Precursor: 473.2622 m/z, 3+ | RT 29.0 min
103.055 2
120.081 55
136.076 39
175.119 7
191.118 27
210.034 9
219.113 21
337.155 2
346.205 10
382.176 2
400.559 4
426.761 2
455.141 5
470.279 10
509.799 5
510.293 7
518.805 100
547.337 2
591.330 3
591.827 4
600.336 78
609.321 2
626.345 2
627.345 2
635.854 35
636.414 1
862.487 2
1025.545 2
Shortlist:
1. FAYPSLLASHRR | 99%
Modified residues: none; Molecular formula: C65H100N20O16; Theoretical neutral mass: 1416.7626 Da; Precursor mass error: +1.5 ppm; Backbone bonds with an ion: 7 of 11; Protein match: Zinc finger protein 689 (ZNF689, Q96CS4); Species: Homo sapiens; Order taken from the database: A8-R11
Marked peaks:
120.081 F immonium
136.076 Y immonium
175.119 y1+
191.118 a2+
219.113 b2+
346.205 y9+++
382.176 b3+
400.559 y10+++
426.761 y7++
470.279 y8++
509.799 y9-H2O++
510.293 y9-NH3++
518.805 y9++
591.330 y10-H2O++
591.827 y10-NH3++
600.336 y10++
609.321 y5-NH3+
626.345 y5+
627.345 y11-NH3++
635.854 y11++

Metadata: The sample was taken from Homo sapiens. Recorded for this sample: strain: U2OS; material: cells; method: Q Exactive HF; fraction: F6. The protein sample was treated with trypsin for digestion. How were the ions fragmented? By HCD.